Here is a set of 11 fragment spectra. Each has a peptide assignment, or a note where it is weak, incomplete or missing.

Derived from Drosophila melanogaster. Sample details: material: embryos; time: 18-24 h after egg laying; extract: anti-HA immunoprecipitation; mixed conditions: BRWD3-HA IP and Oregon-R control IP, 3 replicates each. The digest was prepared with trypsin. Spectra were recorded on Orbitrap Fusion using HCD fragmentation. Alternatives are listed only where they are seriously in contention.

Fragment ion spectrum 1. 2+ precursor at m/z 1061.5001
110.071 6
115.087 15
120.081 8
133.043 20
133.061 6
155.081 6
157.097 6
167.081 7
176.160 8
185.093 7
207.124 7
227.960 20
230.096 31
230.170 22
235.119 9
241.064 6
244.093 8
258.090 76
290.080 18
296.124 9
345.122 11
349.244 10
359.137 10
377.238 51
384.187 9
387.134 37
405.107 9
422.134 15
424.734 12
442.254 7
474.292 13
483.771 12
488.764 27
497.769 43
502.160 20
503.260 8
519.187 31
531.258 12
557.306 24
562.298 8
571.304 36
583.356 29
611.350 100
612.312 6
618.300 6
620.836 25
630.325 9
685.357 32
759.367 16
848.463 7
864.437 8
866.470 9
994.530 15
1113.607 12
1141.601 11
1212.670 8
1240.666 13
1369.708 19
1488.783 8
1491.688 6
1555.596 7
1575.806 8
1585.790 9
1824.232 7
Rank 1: (+229.16)-FPHPGTQFVEFSPC(+57.02)EN (99%)
Modified residues: a TMT 6/10/11-plex tag on the N-terminus and carbamidomethylation on C14
Bonds covered: 11 of 15
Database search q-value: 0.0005
Labelled peaks:
imm(H) 110.071
imm(F) 120.081
imm(C(cam)) 133.043
y(1) 133.061
int PG 155.081
int SP-CO 157.097
int SP-H2O 167.081
int SP 185.093
int PH-CO 207.124
int PC(+57.02)-CO 230.096
tag ion 230.170
int PH 235.119
y(2)-H2O 244.093
int PC(+57.02) 258.090
int C(+57.02)E 290.080
int SPC(+57.02) 345.122
a(1) 349.244
b(1) 377.238
int PGTQ 384.187
int PC(+57.02)E 387.134
y(3)-NH3 405.107
y(3) 422.134
b(2) 474.292
y(4)-NH3 502.160
y(4) 519.187
int PGTQF 531.258
b(8)-H2O 2+ 562.298
b(8) 2+ 571.304
a(3) 583.356
b(3) 611.350
int PHPGTQ 618.300
b(9) 2+ 620.836
int PGTQFV 630.325
b(10) 2+ 685.357
b(6)-H2O 848.463
b(6) 866.470
b(7) 994.530
a(8) 1113.607
b(8) 1141.601
a(9) 1212.670
b(9) 1240.666
b(10) 1369.708
b(12)-H2O 1585.790

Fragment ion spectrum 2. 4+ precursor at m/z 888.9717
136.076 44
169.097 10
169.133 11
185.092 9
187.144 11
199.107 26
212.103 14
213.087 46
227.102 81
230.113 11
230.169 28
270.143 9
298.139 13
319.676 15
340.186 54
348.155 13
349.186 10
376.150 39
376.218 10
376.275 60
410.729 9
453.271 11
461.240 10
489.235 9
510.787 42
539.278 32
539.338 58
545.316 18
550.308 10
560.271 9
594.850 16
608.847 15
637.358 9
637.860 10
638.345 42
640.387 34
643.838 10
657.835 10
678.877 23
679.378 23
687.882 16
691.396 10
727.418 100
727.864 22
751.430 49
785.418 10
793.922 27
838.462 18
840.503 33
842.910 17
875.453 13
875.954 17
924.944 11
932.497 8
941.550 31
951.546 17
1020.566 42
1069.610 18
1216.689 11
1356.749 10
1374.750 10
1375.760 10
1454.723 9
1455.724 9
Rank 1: (+229.16)-DGHVLSLS(+79.97)PVGTPDYIAPELLQTISTYK(+229.16) (98%)
Modified residues: a TMT 6/10/11-plex tag on the N-terminus, phosphorylation on S8 and a TMT 6/10/11-plex tag on K28
Bonds covered: 14 of 27
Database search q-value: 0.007
Labelled peaks:
imm(Y) 136.076
int AP 169.097
int PD-CO 185.092
int TP 199.107
int QT-H2O 212.103
int PD 213.087
int PE 227.102
int QT 230.113
tag ion 230.169
b(3) 2+ 270.143
int APE 298.139
b(4) 2+ 319.676
int PEL 340.186
int PDY 376.150
b(5) 2+ 376.218
y(1) 376.275
b(6)-H2O 2+ 410.729
int PELL 453.271
int PDYI 489.235
b(8)-H3PO4 2+ 510.787
b(3) 539.278
y(2) 539.338
int PDYIA 560.271
b(10)-H3PO4 2+ 608.847
b(11)-H3PO4 2+ 637.358
b(11)-H3PO4 2+ isotope 637.860
b(4) 638.345
y(3) 640.387
b(10) 2+ 657.835
b(12)-H3PO4 2+ 687.882
y(4) 727.418
b(12)-H2O 2+ 727.864
b(5) 751.430
b(14)-H3PO4 2+ 793.922
b(6) 838.462
y(5) 840.503
b(14) 2+ 842.910
b(15)-H3PO4 2+ 875.453
b(15)-H3PO4 2+ isotope 875.954
y(6) 941.550
b(7) 951.546
b(8)-H3PO4 1020.566
y(7) 1069.610
b(10)-H3PO4 1216.689
b(12)-H3PO4 1374.750
b(12)-H3PO4 isotope 1375.760
b(12)-H2O 1454.723
b(12)-H2O isotope 1455.724

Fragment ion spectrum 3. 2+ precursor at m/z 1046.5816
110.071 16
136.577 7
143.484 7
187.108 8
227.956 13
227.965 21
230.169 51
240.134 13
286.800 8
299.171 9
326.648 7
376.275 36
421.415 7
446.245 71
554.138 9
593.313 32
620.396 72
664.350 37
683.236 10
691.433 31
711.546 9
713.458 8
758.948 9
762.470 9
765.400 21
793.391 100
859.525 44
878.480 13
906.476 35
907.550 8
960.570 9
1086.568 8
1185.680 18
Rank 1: (+229.16)-TDFAELPGATPAAPFK(+229.16) picked at isotope +1 (99%)
Modified residues: a TMT 6/10/11-plex tag on the N-terminus and a TMT 6/10/11-plex tag on K16
Bonds covered: 11 of 15
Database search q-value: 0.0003
Labelled peaks:
tag ion 230.169
int PAA 240.134
y(1) 376.275
b(2) 446.245
b(3) 593.313
y(3) 620.396
b(4) 664.350
y(4) 691.433
y(5) 762.470
a(5) 765.400
b(5) 793.391
y(6) 859.525
a(6) 878.480
b(6) 906.476
y(7) 960.570
y(10) 1185.680

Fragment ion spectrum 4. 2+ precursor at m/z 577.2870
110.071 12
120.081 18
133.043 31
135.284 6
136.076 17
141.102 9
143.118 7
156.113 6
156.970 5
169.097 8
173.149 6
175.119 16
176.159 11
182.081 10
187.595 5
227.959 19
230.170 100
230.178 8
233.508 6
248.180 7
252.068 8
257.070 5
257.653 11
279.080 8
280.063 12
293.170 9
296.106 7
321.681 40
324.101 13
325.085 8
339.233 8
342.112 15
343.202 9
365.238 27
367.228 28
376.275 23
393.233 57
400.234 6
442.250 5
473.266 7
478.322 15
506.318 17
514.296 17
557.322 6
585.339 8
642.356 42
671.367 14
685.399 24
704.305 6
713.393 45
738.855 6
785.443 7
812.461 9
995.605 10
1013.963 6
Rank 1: (+229.16)-HFAGAVC(+57.02)Y (99%)
Modified residues: a TMT 6/10/11-plex tag on the N-terminus and carbamidomethylation on C7
Bonds covered: 7 of 7
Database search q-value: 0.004
Labelled peaks:
imm(H) 110.071
imm(F) 120.081
imm(C(cam)) 133.043
imm(Y) 136.076
y(1) 182.081
tag ion 230.170
b(4) 2+ 321.681
y(2)-H2O 324.101
a(1) 339.233
y(2) 342.112
b(1) 367.228
b(2) 514.296
b(3) 585.339
b(4) 642.356
a(5) 685.399
b(5) 713.393
b(6) 812.461

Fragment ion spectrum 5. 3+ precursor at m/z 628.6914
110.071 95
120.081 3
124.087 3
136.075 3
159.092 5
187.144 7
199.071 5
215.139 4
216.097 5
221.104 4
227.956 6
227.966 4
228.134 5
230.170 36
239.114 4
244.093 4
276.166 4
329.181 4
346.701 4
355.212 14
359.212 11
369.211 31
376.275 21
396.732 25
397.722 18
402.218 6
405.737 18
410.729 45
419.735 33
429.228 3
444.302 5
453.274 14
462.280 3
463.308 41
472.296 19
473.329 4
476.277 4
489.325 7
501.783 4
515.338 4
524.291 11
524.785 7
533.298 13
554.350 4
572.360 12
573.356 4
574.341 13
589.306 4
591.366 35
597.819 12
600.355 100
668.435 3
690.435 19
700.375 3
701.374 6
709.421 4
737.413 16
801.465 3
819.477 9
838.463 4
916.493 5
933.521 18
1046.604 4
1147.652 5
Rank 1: (+229.16)-Q(+0.98)LQHTLNEVQSK(+229.16) (99%)
Modified residues: a TMT 6/10/11-plex tag on the N-terminus, deamidation on Q1 and a TMT 6/10/11-plex tag on K12
Bonds covered: 11 of 11
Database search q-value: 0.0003
Labelled peaks:
imm(H) 110.071
int TL-CO 187.144
int TL 215.139
int QS 216.097
int HT-H2O 221.104
int LN 228.134
tag ion 230.170
int HT 239.114
int NE 244.093
int TLN 329.181
b(1) 359.212
b(4) 2+ 369.211
y(1) 376.275
b(5)-H2O 2+ 410.729
b(5) 2+ 419.735
a(2) 444.302
y(2) 463.308
b(2) 472.296
b(6) 2+ 476.277
b(7)-H2O 2+ 524.291
b(7)-NH3 2+ 524.785
b(7) 2+ 533.298
a(3) 572.360
y(3)-H2O 573.356
b(8)-NH3 2+ 589.306
y(3) 591.366
b(8) 2+ 597.819
b(3) 600.355
y(4) 690.435
a(4) 709.421
b(4) 737.413
y(5)-H2O 801.465
y(5) 819.477
b(5) 838.463
y(6)-NH3 916.493
y(6) 933.521
y(7) 1046.604
y(8) 1147.652

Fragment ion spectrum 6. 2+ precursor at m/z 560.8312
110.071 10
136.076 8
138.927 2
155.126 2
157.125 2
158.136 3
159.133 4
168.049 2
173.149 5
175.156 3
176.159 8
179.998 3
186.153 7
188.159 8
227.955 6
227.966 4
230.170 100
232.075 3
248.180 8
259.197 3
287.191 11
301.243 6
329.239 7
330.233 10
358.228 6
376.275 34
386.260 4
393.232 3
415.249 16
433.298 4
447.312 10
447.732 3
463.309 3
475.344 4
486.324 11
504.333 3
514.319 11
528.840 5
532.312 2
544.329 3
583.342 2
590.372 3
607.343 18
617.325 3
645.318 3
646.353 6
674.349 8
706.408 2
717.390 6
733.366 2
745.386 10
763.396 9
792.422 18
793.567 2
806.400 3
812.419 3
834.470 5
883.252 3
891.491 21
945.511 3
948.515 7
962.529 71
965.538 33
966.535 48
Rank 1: (+229.16)-GAGVC(+57.02)AK(+229.16) (99%)
Modified residues: a TMT 6/10/11-plex tag on the N-terminus, carbamidomethylation on C5 and a TMT 6/10/11-plex tag on K7
Bonds covered: 6 of 6
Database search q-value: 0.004
Labelled peaks:
tag ion 230.170
a(1) 259.197
b(1) 287.191
a(2) 330.233
b(2) 358.228
y(1) 376.275
b(3) 415.249
y(2) 447.312
a(4) 486.324
b(4) 514.319
y(3) 607.343
a(5) 646.353
b(5) 674.349
y(4) 706.408
a(6) 717.390
b(6) 745.386
y(6) 834.470

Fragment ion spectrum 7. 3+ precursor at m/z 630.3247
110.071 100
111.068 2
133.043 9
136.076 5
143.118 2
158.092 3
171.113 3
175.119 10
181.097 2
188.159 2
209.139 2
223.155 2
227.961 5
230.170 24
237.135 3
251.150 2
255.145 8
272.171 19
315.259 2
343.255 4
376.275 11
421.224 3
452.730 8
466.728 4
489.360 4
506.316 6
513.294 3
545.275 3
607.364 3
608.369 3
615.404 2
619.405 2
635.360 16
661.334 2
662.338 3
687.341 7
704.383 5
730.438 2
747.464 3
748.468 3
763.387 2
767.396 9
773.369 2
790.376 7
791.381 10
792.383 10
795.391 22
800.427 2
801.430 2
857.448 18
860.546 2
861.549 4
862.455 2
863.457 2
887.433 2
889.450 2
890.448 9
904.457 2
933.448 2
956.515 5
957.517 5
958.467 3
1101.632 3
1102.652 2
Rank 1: (+229.16)-IYEC(+57.02)HVGIASQEPR picked at isotope +1 (99%)
Modified residues: a TMT 6/10/11-plex tag on the N-terminus and carbamidomethylation on C4
Bonds covered: 10 of 13
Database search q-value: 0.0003
Labelled peaks:
imm(H) 110.071
imm(C(cam)) 133.043
imm(Y) 136.076
int GI-CO 143.118
y(1)-NH3 158.092
int GI 171.113
y(1) 175.119
int HV-CO 209.139
tag ion 230.170
int HV 237.135
y(2)-NH3 255.145
y(2) 272.171
a(1) 315.259
b(1) 343.255
b(5) 2+ 466.728
b(2) 506.316
a(3) 607.364
a(3) isotope 608.369
b(3) 635.360
y(6) 687.341
a(4) 767.396
b(4) 795.391
y(7) 800.427
y(7) isotope 801.430
y(8) 857.448
y(9) 956.515
y(9) isotope 957.517

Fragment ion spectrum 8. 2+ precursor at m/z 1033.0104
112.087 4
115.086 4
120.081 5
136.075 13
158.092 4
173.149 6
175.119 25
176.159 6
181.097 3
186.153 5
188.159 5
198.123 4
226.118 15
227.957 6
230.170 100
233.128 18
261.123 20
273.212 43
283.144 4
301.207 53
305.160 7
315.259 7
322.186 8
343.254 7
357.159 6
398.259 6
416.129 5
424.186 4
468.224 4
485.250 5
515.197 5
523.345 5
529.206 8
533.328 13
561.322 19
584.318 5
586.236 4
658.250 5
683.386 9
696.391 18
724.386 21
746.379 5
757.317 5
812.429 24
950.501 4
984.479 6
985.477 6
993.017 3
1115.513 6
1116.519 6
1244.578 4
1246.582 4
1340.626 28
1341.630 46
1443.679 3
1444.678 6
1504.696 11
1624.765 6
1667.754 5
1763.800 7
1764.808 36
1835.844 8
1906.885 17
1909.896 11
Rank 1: (+229.16)-APYYPQMGDEVVYFR picked at isotope +1 (90%); (+229.16)-APYYPQ(+0.98)MGDEVVYFR (10%)
Modified residues: a TMT 6/10/11-plex tag on the N-terminus
Bonds covered: 12 of 14
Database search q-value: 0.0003
Labelled peaks (first sequence):
imm(R-NH3) 112.087
imm(F) 120.081
imm(Y) 136.075
y(1)-NH3 158.092
y(1) 175.119
int PQ-CO 198.123
int PQ 226.118
tag ion 230.170
int PY-CO 233.128
int PY 261.123
a(1) 273.212
b(1) 301.207
y(2)-NH3 305.160
y(2) 322.186
int PQM 357.159
b(2) 398.259
int PYY 424.186
y(3)-NH3 468.224
y(3) 485.250
int PQMGD 529.206
a(3) 533.328
b(3) 561.322
y(4) 584.318
int PQMGDE 658.250
y(5) 683.386
a(4) 696.391
b(4) 724.386
y(6) 812.429
y(8) 984.479
y(8) isotope 985.477
y(9) 1115.513
y(9) isotope 1116.519
y(11) 1340.626
y(11) isotope 1341.630
y(14) 1763.800
y(14) isotope 1764.808

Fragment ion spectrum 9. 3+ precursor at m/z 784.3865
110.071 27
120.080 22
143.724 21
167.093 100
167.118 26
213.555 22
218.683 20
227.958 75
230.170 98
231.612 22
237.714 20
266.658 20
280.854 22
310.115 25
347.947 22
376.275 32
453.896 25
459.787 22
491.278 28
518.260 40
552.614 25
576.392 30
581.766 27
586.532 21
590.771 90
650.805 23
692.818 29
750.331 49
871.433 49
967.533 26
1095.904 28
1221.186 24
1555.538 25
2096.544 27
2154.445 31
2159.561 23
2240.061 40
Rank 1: (+229.16)-C(+57.02)AGPAGQH(+57.02)DFGDEFTVK(+229.16) (40%); another sequence or form (60%)
Labelled peaks:
imm(H) 110.071
imm(F) 120.080
tag ion 230.170
y(1) 376.275
b(3) 518.260
y(3) 576.392
b(9)-H2O 2+ 581.766
b(9) 2+ 590.771
b(11) 2+ 692.818
b(12) 2+ 750.331
b(7) 871.433
y(6) 967.533

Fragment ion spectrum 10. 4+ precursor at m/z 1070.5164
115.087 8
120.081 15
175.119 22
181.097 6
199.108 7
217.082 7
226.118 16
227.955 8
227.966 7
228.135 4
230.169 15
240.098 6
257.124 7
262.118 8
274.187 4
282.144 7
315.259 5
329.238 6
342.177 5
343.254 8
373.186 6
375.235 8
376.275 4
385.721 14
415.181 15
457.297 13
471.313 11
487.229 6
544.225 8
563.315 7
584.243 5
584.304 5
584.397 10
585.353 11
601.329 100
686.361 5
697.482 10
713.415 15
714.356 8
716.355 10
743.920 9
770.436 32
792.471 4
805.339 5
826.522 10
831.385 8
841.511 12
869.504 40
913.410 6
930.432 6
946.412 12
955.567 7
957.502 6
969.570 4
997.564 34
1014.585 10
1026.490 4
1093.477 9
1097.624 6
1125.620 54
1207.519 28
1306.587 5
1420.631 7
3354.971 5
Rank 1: (+229.16)-VQQQGVQQPQFNNLTDIPTTDEFNVNFDDDPETVR picked at isotope +1 (90%)
Modified residues: a TMT 6/10/11-plex tag on the N-terminus
Bonds covered: 19 of 34
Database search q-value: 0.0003
Labelled peaks:
imm(F) 120.081
y(1) 175.119
int PT-H2O 181.097
int PT 199.108
int TD 217.082
int QP 226.118
int VQ 228.135
tag ion 230.169
int QQ 257.124
int FN 262.118
y(2) 274.187
b(1) 329.238
int NNL 342.177
int PQF 373.186
y(3) 375.235
int PTTD 415.181
b(2) 457.297
int PQFN 487.229
int PTTDE 544.225
y(5)-NH3 584.304
b(3) 585.353
y(5) 601.329
b(4) 713.415
int PQFNNL 714.356
y(6) 716.355
b(5) 770.436
y(7) 831.385
a(6) 841.511
b(6) 869.504
y(8) 946.412
a(7) 969.570
b(7) 997.564
y(9) 1093.477
a(8) 1097.624
b(8) 1125.620
y(10) 1207.519
y(11) 1306.587
y(12) 1420.631

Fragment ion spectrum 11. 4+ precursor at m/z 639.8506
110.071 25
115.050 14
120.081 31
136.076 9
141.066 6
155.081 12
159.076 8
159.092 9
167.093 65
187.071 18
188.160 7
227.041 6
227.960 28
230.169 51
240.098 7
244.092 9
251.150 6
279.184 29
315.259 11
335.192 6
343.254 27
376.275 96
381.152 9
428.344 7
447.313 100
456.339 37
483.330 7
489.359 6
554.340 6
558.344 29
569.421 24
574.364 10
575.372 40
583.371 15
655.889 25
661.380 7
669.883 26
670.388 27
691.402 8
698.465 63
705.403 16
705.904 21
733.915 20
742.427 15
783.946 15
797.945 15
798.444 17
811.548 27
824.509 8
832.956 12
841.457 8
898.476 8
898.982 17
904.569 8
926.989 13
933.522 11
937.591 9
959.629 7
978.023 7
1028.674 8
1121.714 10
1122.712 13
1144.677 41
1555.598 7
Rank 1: (+229.16)-LLIEIFADH(+57.02)AGQSGGGEQAK(+229.16) (90%)
Modified residues: a TMT 6/10/11-plex tag on the N-terminus, carbamidomethylation on H9 and a TMT 6/10/11-plex tag on K20
Bonds covered: 16 of 19
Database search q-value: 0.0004
Labelled peaks:
imm(H) 110.071
int GG 115.050
imm(F) 120.081
int AD-CO 159.076
int AD 187.071
tag ion 230.169
int GGE 244.092
a(1) 315.259
b(1) 343.254
y(1) 376.275
int ADH(+57.02) 381.152
a(2) 428.344
y(2) 447.313
b(2) 456.339
y(3)-NH3 558.344
b(3) 569.421
y(3) 575.372
b(9) 2+ 669.883
b(9) 2+ isotope 670.388
b(4) 698.465
b(10) 2+ 705.403
b(10) 2+ isotope 705.904
b(11) 2+ 733.915
b(12) 2+ 797.945
b(12) 2+ isotope 798.444
b(5) 811.548
b(13) 2+ 841.457
b(15) 2+ 898.476
b(16) 2+ 926.989
b(8) 1144.677